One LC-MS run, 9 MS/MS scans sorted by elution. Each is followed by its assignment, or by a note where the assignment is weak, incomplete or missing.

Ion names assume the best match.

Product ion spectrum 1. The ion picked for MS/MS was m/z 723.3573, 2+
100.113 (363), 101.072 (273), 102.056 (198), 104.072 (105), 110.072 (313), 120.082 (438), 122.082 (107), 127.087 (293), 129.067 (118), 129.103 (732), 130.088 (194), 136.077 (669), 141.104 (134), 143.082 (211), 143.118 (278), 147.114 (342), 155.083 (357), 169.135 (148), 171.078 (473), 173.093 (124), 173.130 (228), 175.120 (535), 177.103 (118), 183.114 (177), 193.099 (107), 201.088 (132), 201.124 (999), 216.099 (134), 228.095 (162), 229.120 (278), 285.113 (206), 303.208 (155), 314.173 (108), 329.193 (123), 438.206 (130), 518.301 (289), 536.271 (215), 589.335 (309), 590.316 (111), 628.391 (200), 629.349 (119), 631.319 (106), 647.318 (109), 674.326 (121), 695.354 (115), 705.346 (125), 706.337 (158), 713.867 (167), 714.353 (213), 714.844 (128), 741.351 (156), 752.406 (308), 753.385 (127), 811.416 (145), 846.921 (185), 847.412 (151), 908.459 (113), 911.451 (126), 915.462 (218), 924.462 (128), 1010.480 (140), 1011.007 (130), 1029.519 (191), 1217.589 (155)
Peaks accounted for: Q immonium = 101.07 | y1-H2O = 129.10 | y1-NH3 = 130.09 | Y immonium = 136.08 | y1 = 147.11 | a2 = 201.12 | b2 = 229.12 | y2 = 303.21 | y4 = 518.30 | y5 = 589.34 | parent-H2O 2+ = 714.35 | parent-NH3 2+ = 714.84 | y6 = 752.41 | y7 = 915.46 | y8 = 1029.52 | y10 = 1217.59
Ranked matches:
1) DISTNYYASQK[+27.9949]K: high
Monoisotopic mass: 1444.6834 Da; Precursor error: +11.5 ppm; Protein: Endoplasmin (HSP90B1, P14625); Protein positions: 672-683; Protein's organism: Homo sapiens

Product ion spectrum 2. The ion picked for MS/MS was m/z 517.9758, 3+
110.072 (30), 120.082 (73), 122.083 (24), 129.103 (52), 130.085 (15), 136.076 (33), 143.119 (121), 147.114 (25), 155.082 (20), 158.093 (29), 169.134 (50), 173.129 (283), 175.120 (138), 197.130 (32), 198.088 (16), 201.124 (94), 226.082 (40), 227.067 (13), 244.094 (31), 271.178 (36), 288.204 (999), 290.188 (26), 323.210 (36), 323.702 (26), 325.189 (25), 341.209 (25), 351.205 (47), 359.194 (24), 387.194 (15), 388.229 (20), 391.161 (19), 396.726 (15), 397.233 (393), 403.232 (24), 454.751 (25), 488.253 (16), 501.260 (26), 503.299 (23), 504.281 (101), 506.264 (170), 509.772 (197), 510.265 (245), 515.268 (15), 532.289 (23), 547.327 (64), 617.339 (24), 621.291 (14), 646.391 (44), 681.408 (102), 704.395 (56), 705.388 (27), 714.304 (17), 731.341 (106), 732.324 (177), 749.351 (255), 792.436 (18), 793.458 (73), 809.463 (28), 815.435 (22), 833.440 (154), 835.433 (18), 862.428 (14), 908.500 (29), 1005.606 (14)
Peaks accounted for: y1-H2O = 129.10 | y1-NH3 = 130.09 | y1 = 147.11 | b2 = 155.08 | y3-H2O = 323.21 | y6 2+ = 341.21 | b4 = 351.21 | y7-NH3 2+ = 396.73 | y9 2+ = 503.30 | b6 = 547.33 | y6 = 681.41 | y7-NH3 = 792.44 | y7 = 809.46
Ranked matches:
1) PGPVPVPVQPSRPPK: moderate

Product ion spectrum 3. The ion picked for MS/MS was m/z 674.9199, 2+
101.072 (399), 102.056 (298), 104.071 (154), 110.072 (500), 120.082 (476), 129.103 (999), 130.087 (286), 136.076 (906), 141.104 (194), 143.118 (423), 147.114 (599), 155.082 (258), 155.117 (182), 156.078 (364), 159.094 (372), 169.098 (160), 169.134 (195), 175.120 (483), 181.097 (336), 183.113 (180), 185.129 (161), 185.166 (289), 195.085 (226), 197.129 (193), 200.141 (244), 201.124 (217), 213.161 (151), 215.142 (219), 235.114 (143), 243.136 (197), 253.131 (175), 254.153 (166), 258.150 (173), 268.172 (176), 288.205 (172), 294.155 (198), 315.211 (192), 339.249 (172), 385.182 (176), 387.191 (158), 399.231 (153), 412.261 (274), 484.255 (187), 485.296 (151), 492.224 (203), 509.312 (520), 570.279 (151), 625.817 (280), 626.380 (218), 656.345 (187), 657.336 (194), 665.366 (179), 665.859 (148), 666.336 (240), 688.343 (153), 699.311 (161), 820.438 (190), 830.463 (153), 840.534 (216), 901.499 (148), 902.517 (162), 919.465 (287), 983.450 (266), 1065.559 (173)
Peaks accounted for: E immonium = 102.06 | y1-H2O = 129.10 | y1-NH3 = 130.09 | y1 = 147.11 | b2-NH3 = 183.11 | b2 = 200.14 | y2-NH3 = 201.12 | y3 = 315.21 | y4 = 412.26 | y5 = 509.31 | b6 = 626.38 | b8 = 840.53
Ranked matches:
1) GK[+14.0157]LEAIITPPPAK: very low

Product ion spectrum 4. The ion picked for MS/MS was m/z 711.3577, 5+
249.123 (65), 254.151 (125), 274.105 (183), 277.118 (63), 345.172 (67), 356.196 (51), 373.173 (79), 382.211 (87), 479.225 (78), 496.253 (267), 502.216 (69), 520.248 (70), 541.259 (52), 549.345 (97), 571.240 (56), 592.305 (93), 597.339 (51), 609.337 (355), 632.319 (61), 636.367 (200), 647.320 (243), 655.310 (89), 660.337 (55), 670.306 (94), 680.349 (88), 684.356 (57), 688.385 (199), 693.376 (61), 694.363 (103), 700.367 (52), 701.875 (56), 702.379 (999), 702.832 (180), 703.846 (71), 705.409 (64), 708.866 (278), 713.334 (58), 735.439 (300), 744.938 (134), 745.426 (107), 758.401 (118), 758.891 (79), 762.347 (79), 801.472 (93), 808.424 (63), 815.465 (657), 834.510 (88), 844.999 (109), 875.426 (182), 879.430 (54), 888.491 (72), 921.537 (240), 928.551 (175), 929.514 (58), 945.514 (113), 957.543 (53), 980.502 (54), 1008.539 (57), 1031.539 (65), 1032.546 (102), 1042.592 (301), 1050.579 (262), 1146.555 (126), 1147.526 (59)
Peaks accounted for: y15 3+ = 592.31 | y11 2+ = 660.34 | y12 2+ = 708.87 | y13 2+ = 758.40 | y15-NH3 2+ = 879.43
Ranked matches:
1) IEPSSSHVAEGQTLDLNC[+57.0215]VVPGQAH[+57.0215]AQVTWHK: very low
2) IEPSSSHVAEGQTLDLNC[+57.0215]VVPGQAHAQVTWH[+57.0215]K: very low

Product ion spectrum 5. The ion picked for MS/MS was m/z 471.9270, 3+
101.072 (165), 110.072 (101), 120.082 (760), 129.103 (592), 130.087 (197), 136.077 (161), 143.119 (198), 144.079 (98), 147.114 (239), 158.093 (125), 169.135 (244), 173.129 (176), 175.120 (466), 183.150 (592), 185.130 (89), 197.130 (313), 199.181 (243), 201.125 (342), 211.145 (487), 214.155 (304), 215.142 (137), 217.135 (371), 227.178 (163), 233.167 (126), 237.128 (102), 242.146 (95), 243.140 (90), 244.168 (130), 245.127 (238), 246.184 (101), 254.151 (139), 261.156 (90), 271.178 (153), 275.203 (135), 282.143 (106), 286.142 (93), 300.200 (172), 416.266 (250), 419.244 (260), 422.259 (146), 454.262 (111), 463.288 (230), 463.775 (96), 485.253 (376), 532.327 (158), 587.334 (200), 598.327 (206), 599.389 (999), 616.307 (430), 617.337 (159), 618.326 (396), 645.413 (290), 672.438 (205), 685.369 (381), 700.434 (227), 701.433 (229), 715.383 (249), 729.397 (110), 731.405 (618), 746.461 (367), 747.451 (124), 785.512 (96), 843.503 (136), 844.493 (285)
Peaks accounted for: F immonium = 120.08 | Y immonium = 136.08 | y1-NH3 = 158.09 | y1 = 175.12 | y3 = 485.25 | b6 = 616.31 | y5 = 685.37 | b7 = 729.40
Ranked matches:
1) K[+14.0157]PGGFDISLFYR: very low
2) KPGGFD[+14.0157]ISLFYR: very low

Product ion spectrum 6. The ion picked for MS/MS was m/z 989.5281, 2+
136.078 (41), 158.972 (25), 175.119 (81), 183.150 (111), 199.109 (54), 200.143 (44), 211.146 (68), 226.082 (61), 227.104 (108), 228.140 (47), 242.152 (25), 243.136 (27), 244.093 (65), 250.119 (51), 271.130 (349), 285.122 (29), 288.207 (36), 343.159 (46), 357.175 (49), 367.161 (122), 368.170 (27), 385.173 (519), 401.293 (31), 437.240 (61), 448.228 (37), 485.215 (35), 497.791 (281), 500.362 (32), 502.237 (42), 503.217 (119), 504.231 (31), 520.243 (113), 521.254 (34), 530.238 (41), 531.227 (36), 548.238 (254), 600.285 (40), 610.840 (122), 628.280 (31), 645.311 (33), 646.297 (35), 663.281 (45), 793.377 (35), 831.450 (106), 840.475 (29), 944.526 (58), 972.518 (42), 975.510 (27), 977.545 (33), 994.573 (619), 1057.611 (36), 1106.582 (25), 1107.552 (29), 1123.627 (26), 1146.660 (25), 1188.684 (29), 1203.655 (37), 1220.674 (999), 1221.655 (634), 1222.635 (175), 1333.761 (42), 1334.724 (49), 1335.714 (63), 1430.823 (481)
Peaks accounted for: Y immonium = 136.08 | y1 = 175.12 | PI-CO internal = 183.15 | PE-CO internal = 199.11 | PI internal = 211.15 | EN-H2O internal = 226.08 | PE internal = 227.10 | a2 = 243.14 | EN internal = 244.09 | b2 = 271.13 | y2 = 288.21 | a3 = 357.18 | b3-H2O = 367.16 | b3 = 385.17 | y3 = 401.29 | PIPE internal = 437.24 | y9 2+ = 497.79 | y4 = 500.36 | a4 = 520.24 | b4-H2O = 530.24 | b4 = 548.24 | y11 2+ = 610.84 | y9-NH3 = 977.55 | y9 = 994.57 | y10-NH3 = 1106.58 | y10 = 1123.63 | y11-NH3 = 1203.66 | y11 = 1220.67 | y12 = 1333.76 | y13 = 1430.82
Ranked matches:
1) [+27.9949]-LENYPIPEPGPNEVLLR: high
Monoisotopic mass: 1977.0207 Da; Precursor error: +10.6 ppm; Protein: Sorbitol dehydrogenase (SORD, Q00796); Protein positions: 22-38; Protein's organism: Homo sapiens

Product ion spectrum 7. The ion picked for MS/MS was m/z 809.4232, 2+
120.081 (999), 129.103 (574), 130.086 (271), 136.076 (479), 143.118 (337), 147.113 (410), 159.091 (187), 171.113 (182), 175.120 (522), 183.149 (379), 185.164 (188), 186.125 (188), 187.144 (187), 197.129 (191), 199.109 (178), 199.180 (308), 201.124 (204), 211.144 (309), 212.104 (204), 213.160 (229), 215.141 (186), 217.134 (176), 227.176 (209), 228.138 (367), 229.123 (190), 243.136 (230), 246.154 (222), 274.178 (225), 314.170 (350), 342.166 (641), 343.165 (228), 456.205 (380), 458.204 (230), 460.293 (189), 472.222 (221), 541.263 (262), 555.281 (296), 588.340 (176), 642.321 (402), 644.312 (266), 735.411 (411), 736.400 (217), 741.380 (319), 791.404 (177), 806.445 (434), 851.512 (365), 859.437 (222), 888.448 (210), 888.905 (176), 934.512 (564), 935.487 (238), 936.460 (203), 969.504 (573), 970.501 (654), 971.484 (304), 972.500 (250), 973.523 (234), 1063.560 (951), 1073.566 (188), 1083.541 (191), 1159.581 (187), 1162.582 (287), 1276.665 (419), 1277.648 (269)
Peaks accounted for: F immonium = 120.08 | y1 = 175.12 | y2 = 246.15 | a3 = 314.17 | b3 = 342.17 | b4 = 456.21 | y4 = 460.29 | b5 = 555.28 | y5 = 588.34 | y6 = 735.41 | y7 = 806.45 | y8 = 934.51 | y9 = 1063.56 | y11 = 1276.67
Ranked matches:
1) [+27.9949]-EAINVEQAFQTIAR: high
Monoisotopic mass: 1616.8158 Da; Precursor error: +9.9 ppm; Protein: Ras-related protein Rab-7a (RAB7A, P51149); Protein positions: 158-171; Protein's organism: Homo sapiens

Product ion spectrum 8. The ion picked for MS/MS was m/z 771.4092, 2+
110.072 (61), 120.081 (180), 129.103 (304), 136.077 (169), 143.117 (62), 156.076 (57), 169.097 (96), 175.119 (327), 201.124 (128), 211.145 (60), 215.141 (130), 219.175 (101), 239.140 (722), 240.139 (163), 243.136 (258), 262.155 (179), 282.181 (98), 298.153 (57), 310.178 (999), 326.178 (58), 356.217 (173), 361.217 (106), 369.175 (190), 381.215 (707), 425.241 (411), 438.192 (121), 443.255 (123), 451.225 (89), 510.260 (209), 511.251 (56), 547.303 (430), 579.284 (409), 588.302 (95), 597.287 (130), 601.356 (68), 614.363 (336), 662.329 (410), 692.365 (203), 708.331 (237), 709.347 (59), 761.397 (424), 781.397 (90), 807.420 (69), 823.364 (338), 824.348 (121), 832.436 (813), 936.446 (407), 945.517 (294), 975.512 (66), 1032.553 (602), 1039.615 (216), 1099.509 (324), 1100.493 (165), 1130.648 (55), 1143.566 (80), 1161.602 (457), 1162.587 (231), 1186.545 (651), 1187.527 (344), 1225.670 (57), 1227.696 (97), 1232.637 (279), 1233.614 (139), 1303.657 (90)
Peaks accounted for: PA internal = 169.10 | y1 = 175.12 | SL internal = 201.12 | a2 = 211.15 | b2 = 239.14 | y2 = 262.16 | a3 = 282.18 | b3 = 310.18 | y3 = 361.22 | b4 = 381.22 | b5 = 510.26 | y4 = 547.30 | b6-H2O = 579.28 | b6 = 597.29 | y5 = 662.33 | b7-H2O = 692.37 | y6 = 761.40 | y7 = 832.44 | y8 = 945.52 | y9 = 1032.55 | y10 = 1161.60 | y11 = 1232.64 | y12 = 1303.66
Ranked matches:
1) [+27.9949]-LPAAESLAVDWVSR: high
Monoisotopic mass: 1540.7886 Da; Precursor error: +9.9 ppm; Protein: Low-density lipoprotein receptor-related protein 2 (LRP2, P98164); Protein positions: 3269-3282; Protein's organism: Homo sapiens

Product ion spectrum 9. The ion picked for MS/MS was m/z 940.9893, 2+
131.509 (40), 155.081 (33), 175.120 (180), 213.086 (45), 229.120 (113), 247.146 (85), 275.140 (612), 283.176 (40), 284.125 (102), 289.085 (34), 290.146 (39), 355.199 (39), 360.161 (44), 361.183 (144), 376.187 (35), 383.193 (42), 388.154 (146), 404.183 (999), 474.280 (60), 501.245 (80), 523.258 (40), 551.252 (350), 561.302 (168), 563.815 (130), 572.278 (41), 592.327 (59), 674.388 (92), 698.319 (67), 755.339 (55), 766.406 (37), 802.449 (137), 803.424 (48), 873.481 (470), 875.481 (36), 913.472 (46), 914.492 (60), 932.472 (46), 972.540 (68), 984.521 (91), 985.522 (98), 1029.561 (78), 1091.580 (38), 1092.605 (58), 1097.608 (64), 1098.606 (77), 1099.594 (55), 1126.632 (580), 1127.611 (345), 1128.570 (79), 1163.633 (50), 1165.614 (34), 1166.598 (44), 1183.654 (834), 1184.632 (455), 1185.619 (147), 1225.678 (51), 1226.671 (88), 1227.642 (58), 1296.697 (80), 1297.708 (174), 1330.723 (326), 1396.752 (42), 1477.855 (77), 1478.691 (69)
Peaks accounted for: GP internal = 155.08 | y1 = 175.12 | VE internal = 229.12 | a2 = 247.15 | b2 = 275.14 | y2 = 290.15 | y3 = 361.18 | a3 = 376.19 | b3 = 404.18 | a4 = 523.26 | b4 = 551.25 | y5 = 561.30 | y11 2+ = 563.82 | y12 2+ = 592.33 | y6 = 674.39 | b5 = 698.32 | b6 = 755.34 | y7 = 802.45 | y8 = 873.48 | parent-NH3 2+ = 932.47 | y9 = 972.54 | y10 = 1029.56 | y11 = 1126.63 | y12-H2O = 1165.61 | y12-NH3 = 1166.60 | y12 = 1183.65 | y13 = 1330.72
Ranked matches:
1) [+27.9949]-FVEFFGPGVAQLSIADR: high
Monoisotopic mass: 1879.9468 Da; Precursor error: +9.1 ppm; Protein: Cytoplasmic aconitate hydratase (ACO1, P21399); Protein positions: 277-293; Protein's organism: Homo sapiens

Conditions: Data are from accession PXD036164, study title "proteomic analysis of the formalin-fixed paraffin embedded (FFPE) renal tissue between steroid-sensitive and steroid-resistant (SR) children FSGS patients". Species of origin: Homo sapiens. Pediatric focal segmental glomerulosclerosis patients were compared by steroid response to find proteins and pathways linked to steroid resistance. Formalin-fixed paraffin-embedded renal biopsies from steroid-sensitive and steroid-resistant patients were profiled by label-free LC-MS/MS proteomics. Sample conditions: material: kidney biopsy, formalin-fixed paraffin-embedded; clinical group: focal segmental glomerulosclerosis (children). Enzyme: trypsin. Run on Q Exactive HF, fragmented with HCD.